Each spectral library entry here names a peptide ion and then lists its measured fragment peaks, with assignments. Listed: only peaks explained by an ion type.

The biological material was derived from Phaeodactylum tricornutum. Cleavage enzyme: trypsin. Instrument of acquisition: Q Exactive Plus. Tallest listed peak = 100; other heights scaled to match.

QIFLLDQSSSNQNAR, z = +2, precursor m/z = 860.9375
- {120.080, 100} [imm F]
- {175.118, 61} [y1]
- {214.154, 58} [a2]
- {242.148, 77} [b2]
- {374.239, 24} [internal-IFL]
- {389.216, 36} [b3]
- {485.270, 45} [b4-17]
- {776.357, 27} [y7]
- {788.396, 23} [y14-17(2+)]
- {863.389, 30} [y8]
- {991.446, 50} [y9]
- {1106.483, 73} [y10]
- {1219.564, 67} [y11]
- {1479.720, 29} [y13]
Reliability: very strong, 99%